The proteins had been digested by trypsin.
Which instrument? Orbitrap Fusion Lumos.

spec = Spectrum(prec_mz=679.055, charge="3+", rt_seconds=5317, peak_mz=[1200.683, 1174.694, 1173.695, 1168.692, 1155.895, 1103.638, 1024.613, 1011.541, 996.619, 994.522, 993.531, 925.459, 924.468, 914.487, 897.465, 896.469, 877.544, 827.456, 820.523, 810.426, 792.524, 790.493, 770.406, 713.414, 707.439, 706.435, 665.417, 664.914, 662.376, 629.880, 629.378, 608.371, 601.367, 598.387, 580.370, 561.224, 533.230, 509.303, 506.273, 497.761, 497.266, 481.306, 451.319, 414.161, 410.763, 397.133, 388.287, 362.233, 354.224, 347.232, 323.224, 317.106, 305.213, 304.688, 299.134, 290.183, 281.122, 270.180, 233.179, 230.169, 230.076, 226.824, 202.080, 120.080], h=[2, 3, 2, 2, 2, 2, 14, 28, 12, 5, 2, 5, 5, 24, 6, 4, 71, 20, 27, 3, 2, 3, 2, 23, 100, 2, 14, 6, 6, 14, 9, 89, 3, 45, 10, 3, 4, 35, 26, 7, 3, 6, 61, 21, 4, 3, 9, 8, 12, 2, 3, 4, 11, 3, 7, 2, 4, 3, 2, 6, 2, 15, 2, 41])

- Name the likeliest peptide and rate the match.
  (tmtpro)-GFVVLGFPSNDFK(tmtpro)
Assignment confidence: 99%

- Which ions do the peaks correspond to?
  immonium F	120.080
int(SN)	202.080
int(ND)	230.076
int(VLG)	270.180
int(PSN-H2O)	281.122
int(PSN)	299.134
whole tag	305.213
int(SND)	317.106
b1	362.233
int(PSND)	414.161
y1	451.319
a2	481.306
y6-H2O²⁺	497.266
y6-NH3²⁺	497.761
y6²⁺	506.273
b2	509.303
a3	580.370
y2	598.387
b3	608.371
b4	707.439
y3	713.414
a5	792.524
y4-NH3	810.426
b5	820.523
y4	827.456
b6	877.544
y5-NH3	897.465
y5	914.487
y6-H2O	993.531
y6-NH3	994.522
a7	996.619
y6	1011.541
b7	1024.613